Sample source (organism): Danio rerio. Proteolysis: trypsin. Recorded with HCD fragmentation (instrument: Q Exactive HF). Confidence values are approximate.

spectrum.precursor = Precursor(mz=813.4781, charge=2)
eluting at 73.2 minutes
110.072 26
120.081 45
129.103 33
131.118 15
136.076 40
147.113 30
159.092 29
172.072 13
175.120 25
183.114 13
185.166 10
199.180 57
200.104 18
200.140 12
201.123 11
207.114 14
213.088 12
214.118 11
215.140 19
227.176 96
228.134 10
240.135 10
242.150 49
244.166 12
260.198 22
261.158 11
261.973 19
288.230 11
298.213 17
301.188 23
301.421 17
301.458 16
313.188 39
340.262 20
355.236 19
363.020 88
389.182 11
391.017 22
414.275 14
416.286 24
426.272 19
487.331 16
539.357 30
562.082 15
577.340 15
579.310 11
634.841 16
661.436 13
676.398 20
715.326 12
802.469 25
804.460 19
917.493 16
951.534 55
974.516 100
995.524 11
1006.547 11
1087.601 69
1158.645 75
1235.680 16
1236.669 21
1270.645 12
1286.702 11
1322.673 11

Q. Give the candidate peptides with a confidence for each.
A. LLLQALGDSDLAGVLK
ID confidence: confident

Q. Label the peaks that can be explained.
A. y1-H2O 129.103, y1 147.113, a2 199.180, b2 227.176, int. AGV 228.134, int. ALG 242.150, y2 260.198, int. LQA 313.188, b3 340.262, int. LLQ 355.236, y4 416.286, int. LLQA 426.272, y5 487.331, b5 539.357, y13-H2O^2+ 634.841, y8 802.469, y9 917.493, y10 974.516, y11 1087.601, y12 1158.645, y13 1286.702